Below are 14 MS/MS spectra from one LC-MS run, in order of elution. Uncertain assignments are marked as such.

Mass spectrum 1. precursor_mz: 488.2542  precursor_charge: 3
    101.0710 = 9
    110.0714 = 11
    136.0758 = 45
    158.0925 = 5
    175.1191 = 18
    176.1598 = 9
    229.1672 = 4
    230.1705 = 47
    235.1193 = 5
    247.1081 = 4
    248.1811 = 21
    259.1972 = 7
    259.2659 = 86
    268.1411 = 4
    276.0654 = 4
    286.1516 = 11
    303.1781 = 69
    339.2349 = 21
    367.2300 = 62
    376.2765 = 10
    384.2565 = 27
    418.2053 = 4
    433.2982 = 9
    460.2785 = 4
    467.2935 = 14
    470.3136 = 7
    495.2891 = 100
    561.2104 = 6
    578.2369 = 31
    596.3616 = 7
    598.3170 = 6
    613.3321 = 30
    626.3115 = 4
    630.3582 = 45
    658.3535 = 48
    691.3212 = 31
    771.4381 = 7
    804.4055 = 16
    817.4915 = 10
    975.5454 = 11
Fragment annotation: y1 175.1191 | y2 303.1781 | y3 418.2053 | y4 578.2369 | y5 691.3212 | y6 804.4055 | b1 367.2300 | b2 495.2891 | b3 658.3535 | b4 771.4381 | y1-NH3 158.0925 | y2-NH3 286.1516 | y4-NH3 561.2104 | a1 339.2349 | a2 467.2935 | a3 630.3582 | int(C(cam)D) 276.0654 | imm. Q 101.0710 | imm. H 110.0714 | imm. Y 136.0758 | whole tag 230.1705
Likeliest peptide: (tmt)-HQYLIC(cam)DQR with an M+1 precursor (99%)

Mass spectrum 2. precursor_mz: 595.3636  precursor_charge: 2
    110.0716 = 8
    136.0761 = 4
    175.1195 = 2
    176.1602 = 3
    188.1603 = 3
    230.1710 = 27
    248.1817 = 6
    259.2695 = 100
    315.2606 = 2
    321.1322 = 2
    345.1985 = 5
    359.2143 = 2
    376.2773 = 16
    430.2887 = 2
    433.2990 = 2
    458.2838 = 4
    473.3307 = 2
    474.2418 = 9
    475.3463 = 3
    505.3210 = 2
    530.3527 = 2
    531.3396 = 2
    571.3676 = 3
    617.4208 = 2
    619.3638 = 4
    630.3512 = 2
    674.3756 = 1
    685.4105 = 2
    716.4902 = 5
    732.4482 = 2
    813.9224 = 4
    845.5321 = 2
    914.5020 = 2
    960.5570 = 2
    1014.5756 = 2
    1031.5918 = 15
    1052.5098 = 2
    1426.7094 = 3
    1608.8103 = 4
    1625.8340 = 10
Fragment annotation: y1 376.2773 | y2 433.2990 | y4 617.4208 | y5 716.4902 | b1 359.2143 | b2 474.2418 | whole tag 230.1710
Likeliest peptide: (tmt)-EN(deam)VLAGK(tmt) (80%)

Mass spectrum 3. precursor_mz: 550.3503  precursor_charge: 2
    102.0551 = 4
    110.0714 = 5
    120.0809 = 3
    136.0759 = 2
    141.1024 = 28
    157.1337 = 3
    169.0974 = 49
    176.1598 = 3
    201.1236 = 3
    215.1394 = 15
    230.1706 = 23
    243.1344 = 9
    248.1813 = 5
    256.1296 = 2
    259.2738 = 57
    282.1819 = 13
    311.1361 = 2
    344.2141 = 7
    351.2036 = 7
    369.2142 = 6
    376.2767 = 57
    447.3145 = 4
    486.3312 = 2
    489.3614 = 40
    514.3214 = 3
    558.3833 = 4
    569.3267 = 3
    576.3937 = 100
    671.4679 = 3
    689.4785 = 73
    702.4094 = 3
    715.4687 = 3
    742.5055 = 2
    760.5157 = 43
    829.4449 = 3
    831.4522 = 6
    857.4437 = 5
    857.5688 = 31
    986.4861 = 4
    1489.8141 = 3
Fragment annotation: y1 376.2767 | y2 489.3614 | y3 576.3937 | y4 689.4785 | y5 760.5157 | y6 857.5688 | b2 243.1344 | y3-H2O 558.3833 | y4-H2O 671.4679 | y5-H2O 742.5055 | a2 215.1394 | int(PA-CO) 141.1024 | int(PA) 169.0974 | int(LS) 201.1236 | int(PAL) 282.1819 | int(PALS) 369.2142 | imm. E 102.0551 | whole tag 230.1706
Likeliest peptide: LEPALSLK(tmt) (99%)

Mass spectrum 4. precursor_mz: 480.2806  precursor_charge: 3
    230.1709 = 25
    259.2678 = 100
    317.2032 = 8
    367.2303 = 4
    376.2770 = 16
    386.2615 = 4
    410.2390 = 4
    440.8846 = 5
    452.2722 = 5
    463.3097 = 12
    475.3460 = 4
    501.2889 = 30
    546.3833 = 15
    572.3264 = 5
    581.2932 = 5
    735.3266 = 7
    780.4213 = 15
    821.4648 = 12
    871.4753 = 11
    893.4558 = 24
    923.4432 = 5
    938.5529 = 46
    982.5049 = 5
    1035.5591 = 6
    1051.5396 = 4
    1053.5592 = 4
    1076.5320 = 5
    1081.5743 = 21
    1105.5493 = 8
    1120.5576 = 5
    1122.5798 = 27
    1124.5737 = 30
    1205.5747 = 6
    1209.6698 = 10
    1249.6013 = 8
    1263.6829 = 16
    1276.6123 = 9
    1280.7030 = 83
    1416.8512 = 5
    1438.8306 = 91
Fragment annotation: y1 376.2770 | y2 475.3460 | y3 546.3833 | y7 938.5529 | b2 386.2615 | b3 501.2889 | b4 572.3264 | b7 893.4558 | y8-H2O 1035.5591 | prec 1438.8306 | whole tag 230.1709
Likeliest peptide: (tmt)-GVDALADAVK(tmt) with a sodium ion in place of a proton (+21.982 Da); the site is not settled (90%)

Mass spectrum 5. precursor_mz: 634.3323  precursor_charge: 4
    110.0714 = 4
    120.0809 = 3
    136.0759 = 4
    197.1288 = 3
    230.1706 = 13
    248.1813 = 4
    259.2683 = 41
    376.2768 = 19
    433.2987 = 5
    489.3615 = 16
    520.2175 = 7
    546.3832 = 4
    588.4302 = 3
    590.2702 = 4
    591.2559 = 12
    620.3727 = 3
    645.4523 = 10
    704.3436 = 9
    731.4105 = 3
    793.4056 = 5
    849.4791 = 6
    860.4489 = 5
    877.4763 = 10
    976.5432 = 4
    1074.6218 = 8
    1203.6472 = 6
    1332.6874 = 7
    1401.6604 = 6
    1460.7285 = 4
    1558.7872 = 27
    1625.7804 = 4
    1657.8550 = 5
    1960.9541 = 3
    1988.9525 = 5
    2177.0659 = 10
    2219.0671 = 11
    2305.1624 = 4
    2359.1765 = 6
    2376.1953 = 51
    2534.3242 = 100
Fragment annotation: y1 376.2768 | y2 433.2987 | y3 546.3832 | y8 1203.6472 | y9 1332.6874 | y11 1558.7872 | y12 1657.8550 | b3 620.3727 | b5 877.4763 | b6 976.5432 | b10 1460.7285 | b14 1988.9525 | b4-NH3 731.4105 | b5-NH3 860.4489 | a5 849.4791 | a14 1960.9541 | prec 2534.3242 | imm. F 120.0809 | imm. Y 136.0759 | whole tag 230.1706
Likeliest peptide: (tmt)-SFRQEVPEEEYTIELGK(tmt) and a sodium ion in place of a proton (+21.982 Da), position not fixed by the fragments (90%)

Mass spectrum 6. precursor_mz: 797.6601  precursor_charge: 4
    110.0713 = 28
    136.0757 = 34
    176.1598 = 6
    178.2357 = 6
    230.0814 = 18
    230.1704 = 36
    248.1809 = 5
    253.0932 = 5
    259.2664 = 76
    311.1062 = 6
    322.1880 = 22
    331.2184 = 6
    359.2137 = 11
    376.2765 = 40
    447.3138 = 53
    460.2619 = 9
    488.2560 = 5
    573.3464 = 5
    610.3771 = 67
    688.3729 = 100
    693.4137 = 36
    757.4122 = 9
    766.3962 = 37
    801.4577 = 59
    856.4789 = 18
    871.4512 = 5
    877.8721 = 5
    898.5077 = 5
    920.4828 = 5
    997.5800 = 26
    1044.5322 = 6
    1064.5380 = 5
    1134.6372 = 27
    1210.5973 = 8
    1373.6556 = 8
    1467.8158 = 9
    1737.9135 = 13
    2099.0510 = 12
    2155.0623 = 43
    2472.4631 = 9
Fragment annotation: y1 376.2765 | y2 447.3138 | y3 610.3771 | y4 757.4122 | y5 920.4828 | b1 359.2137 | b2 460.2619 | b3 573.3464 | b4 688.3729 | b5 801.4577 | b6 898.5077 | b7 997.5800 | b8 1134.6372 | b13 1737.9135 | b18 2155.0623 | y4-CH4SO 693.4137 | y5-CH4SO 856.4789 | b11-H2O 1467.8158 | a1 331.2184 | int(HD) 253.0932 | int(YM(ox)) 311.1062 | imm. H 110.0713 | imm. Y 136.0757 | whole tag 230.1704
Likeliest peptide: (tmt)-ETIDIPVHLHTHDTSGN(deam)GIYM(ox)YAK(tmt) (80%); alternatively (tmt)-ETIDIPVHLHTHDTSGNGIYM(ox)YAK(tmt) with an M+1 precursor (10%)

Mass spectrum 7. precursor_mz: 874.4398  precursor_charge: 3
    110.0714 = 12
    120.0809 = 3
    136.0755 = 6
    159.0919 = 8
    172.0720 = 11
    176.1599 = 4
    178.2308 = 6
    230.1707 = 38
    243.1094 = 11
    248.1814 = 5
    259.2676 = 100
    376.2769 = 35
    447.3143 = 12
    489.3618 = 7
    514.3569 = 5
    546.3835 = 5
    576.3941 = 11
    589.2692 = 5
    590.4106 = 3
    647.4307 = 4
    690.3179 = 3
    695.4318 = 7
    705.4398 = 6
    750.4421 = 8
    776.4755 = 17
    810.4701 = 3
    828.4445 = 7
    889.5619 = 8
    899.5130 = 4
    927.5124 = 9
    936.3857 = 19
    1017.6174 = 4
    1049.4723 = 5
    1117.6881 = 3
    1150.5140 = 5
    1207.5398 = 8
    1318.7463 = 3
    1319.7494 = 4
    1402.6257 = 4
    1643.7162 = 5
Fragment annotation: y1 376.2769 | y2 489.3618 | y3 590.4106 | y4 750.4421 | b3 589.2692 | b4 690.3179 | b6 936.3857 | b7 1049.4723 | b8 1150.5140 | b9 1207.5398 | imm. H 110.0714 | whole tag 230.1707
Likeliest peptide: (tmt)-EDDTMDITGHGAGN(deam)LIC(cam)TLK(tmt) with an M+1 precursor (55%); alternatively (tmt)-EDDTMDITGHGAGNLIC(cam)TLK(tmt) with an M+2 precursor (35%)

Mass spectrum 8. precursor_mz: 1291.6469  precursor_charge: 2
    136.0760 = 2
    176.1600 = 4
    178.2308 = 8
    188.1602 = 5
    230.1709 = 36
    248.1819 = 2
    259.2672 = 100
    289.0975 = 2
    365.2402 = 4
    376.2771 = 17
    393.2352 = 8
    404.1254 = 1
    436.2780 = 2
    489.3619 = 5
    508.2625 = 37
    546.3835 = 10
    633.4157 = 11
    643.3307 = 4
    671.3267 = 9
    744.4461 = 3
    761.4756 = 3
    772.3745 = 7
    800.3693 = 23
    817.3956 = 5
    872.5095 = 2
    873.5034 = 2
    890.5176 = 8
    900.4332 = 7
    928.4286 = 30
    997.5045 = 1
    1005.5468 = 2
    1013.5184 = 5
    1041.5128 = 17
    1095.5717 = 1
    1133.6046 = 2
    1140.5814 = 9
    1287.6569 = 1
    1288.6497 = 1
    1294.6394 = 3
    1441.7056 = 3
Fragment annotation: y1 376.2771 | y2 489.3619 | y3 546.3835 | y4 633.4157 | y5 761.4756 | y6 890.5176 | y7 1005.5468 | y8 1133.6046 | b1 393.2352 | b2 508.2625 | b3 671.3267 | b4 800.3693 | b5 928.4286 | b6 1041.5128 | b7 1140.5814 | b8 1287.6569 | y5-NH3 744.4461 | y6-H2O 872.5095 | a1 365.2402 | a3 643.3307 | a4 772.3745 | a5 900.4332 | a6 1013.5184 | int(C(cam)Q) 289.0975 | int(C(cam)QD) 404.1254 | imm. Y 136.0760 | whole tag 230.1709 | b8 isotope 1288.6497
Likeliest peptide: (tmt)-YDYEQLVFC(cam)QDEQSGLK(tmt) with an M+2 precursor (98%)

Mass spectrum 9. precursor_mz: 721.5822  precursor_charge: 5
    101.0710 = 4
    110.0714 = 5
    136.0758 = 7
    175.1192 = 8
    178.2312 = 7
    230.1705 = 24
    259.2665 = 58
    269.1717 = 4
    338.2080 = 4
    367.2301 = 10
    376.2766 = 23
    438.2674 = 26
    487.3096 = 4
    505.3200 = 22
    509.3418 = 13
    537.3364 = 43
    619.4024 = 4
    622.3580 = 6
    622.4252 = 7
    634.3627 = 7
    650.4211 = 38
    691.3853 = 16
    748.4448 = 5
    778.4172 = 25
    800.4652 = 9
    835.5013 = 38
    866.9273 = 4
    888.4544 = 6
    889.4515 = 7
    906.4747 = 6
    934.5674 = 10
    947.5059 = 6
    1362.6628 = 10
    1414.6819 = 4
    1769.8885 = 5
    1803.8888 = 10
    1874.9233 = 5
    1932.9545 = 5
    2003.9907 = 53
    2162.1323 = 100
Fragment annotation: y1 376.2766 | y2 505.3200 | y3 634.3627 | y4 691.3853 | y5 778.4172 | y6 906.4747 | b1 367.2301 | b2 438.2674 | b3 537.3364 | b3^2 269.1717 | b4 650.4211 | b6 835.5013 | b7 934.5674 | y2-H2O 487.3096 | y6-NH3 889.4515 | a3 509.3418 | a4 622.4252 | imm. Q 101.0710 | imm. H 110.0714 | whole tag 230.1705
Likeliest peptide: (tmt)-HAVIANVTGNNQEQLEHTIVDAIQSGEEK(tmt) with an M+1 precursor (75%); alternatively (tmt)-HAVIANVTGN(deam)NQEQLEHTIVDAIQSGEEK(tmt) (5%); alternatively (tmt)-HAVIANVTGNN(deam)QEQLEHTIVDAIQSGEEK(tmt) (5%)

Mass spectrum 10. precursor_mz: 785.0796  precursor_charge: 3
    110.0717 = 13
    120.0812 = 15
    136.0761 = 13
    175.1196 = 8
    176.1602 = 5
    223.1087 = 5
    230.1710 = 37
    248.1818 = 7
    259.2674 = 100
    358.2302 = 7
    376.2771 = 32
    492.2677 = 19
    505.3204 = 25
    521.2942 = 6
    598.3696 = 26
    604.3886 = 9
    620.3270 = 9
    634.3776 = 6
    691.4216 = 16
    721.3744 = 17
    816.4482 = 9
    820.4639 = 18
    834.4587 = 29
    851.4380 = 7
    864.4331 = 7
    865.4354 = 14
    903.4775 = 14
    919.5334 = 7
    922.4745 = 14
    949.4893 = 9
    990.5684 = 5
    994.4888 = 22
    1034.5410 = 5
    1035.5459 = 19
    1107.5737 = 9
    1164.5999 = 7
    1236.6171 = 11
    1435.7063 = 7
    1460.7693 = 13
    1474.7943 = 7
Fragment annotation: y1 175.1196 | y5 598.3696 | b1 358.2302 | b2 521.2942 | b3 634.3776 | b5 864.4331 | b7 1034.5410 | imm. Y 136.0761 | whole tag 230.1710 | b5 isotope 865.4354 | b7 isotope 1035.5459
Likeliest peptide: (tmt)-QYLN(deam)DLGISYEIDPNLVR with an M+1 precursor (45%)

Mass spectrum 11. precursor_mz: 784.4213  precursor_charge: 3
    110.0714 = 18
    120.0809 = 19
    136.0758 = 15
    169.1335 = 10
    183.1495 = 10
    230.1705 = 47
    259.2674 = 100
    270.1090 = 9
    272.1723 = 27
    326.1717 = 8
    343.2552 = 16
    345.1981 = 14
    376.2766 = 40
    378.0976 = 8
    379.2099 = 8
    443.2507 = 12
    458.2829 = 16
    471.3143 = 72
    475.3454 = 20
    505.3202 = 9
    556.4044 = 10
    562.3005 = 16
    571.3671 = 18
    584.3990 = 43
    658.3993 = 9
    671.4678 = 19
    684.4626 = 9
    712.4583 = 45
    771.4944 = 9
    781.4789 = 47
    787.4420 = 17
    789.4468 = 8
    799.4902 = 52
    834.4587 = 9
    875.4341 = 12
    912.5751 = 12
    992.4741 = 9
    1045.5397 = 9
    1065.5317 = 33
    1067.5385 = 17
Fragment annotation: y4 443.2507 | b1 343.2552 | b2 471.3143 | b3 584.3990 | b4 712.4583 | b5 799.4902 | b6 912.5751 | y5-H2O 562.3005 | y15-H2O^2 875.4341 | b5-H2O 781.4789 | a3 556.4044 | a4 684.4626 | a5 771.4944 | int(PLD) 326.1717 | int(N(deam)N(deam)M(ox)) 378.0976 | int(LQH) 379.2099 | imm. H 110.0714 | whole tag 230.1705
Likeliest peptide: (tmt)-LQLQSLQN(deam)N(deam)M(ox)ILQHPLDV (35%); alternatively (tmt)-LQLQSLQN(deam)NM(ox)ILQ(deam)HPLDV (15%); alternatively (tmt)-LQLQSLQ(deam)N(deam)NM(ox)ILQHPLDV (10%); alternatively (tmt)-LQLQSLQNN(deam)M(ox)ILQ(deam)HPLDV (10%)

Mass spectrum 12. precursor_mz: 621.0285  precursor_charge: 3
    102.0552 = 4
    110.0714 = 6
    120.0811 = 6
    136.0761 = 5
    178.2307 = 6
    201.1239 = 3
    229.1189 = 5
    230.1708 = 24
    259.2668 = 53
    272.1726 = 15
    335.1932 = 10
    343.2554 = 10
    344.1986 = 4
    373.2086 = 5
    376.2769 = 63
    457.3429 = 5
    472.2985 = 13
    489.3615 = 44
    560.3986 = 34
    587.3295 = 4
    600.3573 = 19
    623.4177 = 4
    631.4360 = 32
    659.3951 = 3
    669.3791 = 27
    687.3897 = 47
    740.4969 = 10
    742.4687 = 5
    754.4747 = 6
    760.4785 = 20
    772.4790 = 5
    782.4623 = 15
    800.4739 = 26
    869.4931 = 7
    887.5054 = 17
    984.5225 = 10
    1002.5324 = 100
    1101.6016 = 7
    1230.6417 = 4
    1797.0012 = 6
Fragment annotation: y1 376.2769 | y2 489.3615 | y3 560.3986 | y4 631.4360 | y5 760.4785 | b1 343.2554 | b2 472.2985 | b3 600.3573 | b4 687.3897 | b5 800.4739 | b6 887.5054 | b7 1002.5324 | b8 1101.6016 | b9 1230.6417 | y5-H2O 742.4687 | b4-H2O 669.3791 | b5-H2O 782.4623 | b6-H2O 869.4931 | b7-H2O 984.5225 | a4 659.3951 | a5 772.4790 | int(SL) 201.1239 | int(VE) 229.1189 | imm. E 102.0552 | whole tag 230.1708
Likeliest peptide: (tmt)-IEQSLSDVEAALK(tmt) (99%)

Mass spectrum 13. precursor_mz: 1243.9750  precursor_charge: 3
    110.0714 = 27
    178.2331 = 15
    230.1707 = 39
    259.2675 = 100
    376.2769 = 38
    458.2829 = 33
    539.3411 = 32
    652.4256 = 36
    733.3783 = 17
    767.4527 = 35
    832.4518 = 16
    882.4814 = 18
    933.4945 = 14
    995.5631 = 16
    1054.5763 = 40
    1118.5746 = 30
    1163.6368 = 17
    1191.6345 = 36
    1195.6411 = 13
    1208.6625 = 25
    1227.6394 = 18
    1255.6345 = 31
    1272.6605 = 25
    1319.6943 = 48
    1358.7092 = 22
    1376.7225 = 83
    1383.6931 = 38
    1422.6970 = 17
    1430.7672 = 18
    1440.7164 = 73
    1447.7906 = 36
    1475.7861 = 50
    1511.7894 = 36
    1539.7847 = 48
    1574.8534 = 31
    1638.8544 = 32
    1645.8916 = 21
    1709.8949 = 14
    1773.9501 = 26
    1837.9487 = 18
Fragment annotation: y1 376.2769 | y2 539.3411 | y3 652.4256 | y4 767.4527 | y5 882.4814 | y6 995.5631 | y8 1195.6411 | y9 1358.7092 | b2 458.2829 | b4 733.3783 | b5 832.4518 | b6 933.4945 | b8 1118.5746 | b9 1255.6345 | b10 1383.6931 | b11 1440.7164 | b12 1539.7847 | b13 1638.8544 | b14 1709.8949 | b15 1837.9487 | b8-CH4SO 1054.5763 | b9-CH4SO 1191.6345 | b10-CH4SO 1319.6943 | b11-CH4SO 1376.7225 | b11-H2O 1422.6970 | b12-CH4SO 1475.7861 | b13-CH4SO 1574.8534 | b14-CH4SO 1645.8916 | b15-CH4SO 1773.9501 | a9 1227.6394 | a12 1511.7894 | imm. H 110.0714 | whole tag 230.1707
Likeliest peptide: (tmt)-LDQM(ox)VTGQHQGVVAQVAAYEYAELDDLYK(tmt) with an M+1 precursor (99%)

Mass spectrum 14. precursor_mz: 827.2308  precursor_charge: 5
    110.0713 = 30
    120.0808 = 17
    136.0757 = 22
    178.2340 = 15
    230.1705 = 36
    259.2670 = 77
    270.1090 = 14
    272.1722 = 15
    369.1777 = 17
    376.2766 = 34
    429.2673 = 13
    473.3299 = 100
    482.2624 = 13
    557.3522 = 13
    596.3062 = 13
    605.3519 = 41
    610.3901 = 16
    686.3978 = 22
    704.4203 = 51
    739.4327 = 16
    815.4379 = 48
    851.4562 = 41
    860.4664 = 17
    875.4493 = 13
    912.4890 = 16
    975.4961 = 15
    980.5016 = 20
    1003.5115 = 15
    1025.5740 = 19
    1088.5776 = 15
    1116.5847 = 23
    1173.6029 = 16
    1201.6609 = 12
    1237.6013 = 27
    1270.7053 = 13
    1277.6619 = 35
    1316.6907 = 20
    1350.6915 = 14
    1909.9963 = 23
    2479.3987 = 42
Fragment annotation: y1 376.2766 | y2 473.3299 | y3 610.3901 | y4 739.4327 | y9 1270.7053 | y16 1909.9963 | b3 605.3519 | b4 704.4203 | b5 851.4562 | b6 980.5016 | b9 1237.6013 | b10 1350.6915 | b8-CH4SO 1116.5847 | b9-CH4SO 1173.6029 | int(PGD) 270.1090 | imm. H 110.0713 | imm. F 120.0808 | imm. Y 136.0757 | whole tag 230.1705
Likeliest peptide: (tmt)-FVEVM(ox)EEAGLPNGVLNYIPGDGAEIGDFLVEHPK(tmt) with an M+2 precursor (55%); alternatively (tmt)-FVEVM(ox)EEAGLPN(deam)GVLNYIPGDGAEIGDFLVEHPK(tmt) with an M+1 precursor (25%); alternatively (tmt)-FVEVM(ox)EEAGLPNGVLN(deam)YIPGDGAEIGDFLVEHPK(tmt) with an M+1 precursor (5%)

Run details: The sample comes from Bacillus subtilis PY79. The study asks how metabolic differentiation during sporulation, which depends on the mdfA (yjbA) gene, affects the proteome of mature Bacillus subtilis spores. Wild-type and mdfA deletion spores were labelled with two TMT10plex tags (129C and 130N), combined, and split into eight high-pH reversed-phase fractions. Proteins were proteolysed with trypsin. The mass spectrometer was Orbitrap Fusion.